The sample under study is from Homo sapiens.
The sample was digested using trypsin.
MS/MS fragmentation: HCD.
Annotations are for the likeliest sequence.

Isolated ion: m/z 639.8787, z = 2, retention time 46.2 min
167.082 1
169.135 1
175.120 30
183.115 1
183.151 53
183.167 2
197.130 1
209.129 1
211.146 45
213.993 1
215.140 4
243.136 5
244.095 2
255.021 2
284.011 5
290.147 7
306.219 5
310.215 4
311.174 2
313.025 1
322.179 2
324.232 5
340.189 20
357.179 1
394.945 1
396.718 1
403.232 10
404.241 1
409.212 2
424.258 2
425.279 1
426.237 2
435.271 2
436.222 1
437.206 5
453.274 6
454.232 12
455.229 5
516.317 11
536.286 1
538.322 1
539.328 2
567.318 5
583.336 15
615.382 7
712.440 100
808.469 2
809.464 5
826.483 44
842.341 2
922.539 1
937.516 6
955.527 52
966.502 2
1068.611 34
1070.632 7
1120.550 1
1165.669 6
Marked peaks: 175.120 y1 +R; 290.147 y2 +D; 403.232 y3 +L; 516.317 y4 +L; 615.382 y5 +V; 712.440 y6 +P; 826.483 y7 +N; 955.527 y8 +E; 1068.611 y9 +L; 1165.669 y10 +P; 583.336 y10^2; 211.146 b2 +LP; 324.232 b3 +L; 453.274 b4 +E; 567.318 b5 +N; 808.469 y7-H2O; 809.464 y7-NH3; 937.516 y8-H2O; 306.219 b3-H2O; 183.151 a2; 425.279 a4; 169.135 int(PV-CO); 197.130 int(PV); 215.140 int(LE-CO); 243.136 int(LE); 244.095 int(EN); 310.215 int(PVL); 311.174 int(NPV); 322.179 int(PLE-H2O); 340.189 int(PLE); 357.179 int(LEN); 424.258 int(NPVL); 454.232 int(PLEN)
Rank 1: LPLENPVLLDR
Certainty: 0.99
Other possibilities: none
Chemical formula: C58H99N15O17
Theoretical neutral mass: 1277.7343 Da
Intensity explained: 90%
Bonds covered: 10 of 10
Protein: C-C motif chemokine 23 (CCL23, P55773)
Measured neutral mass: 1277.743 Da
Order not shown by the fragments: none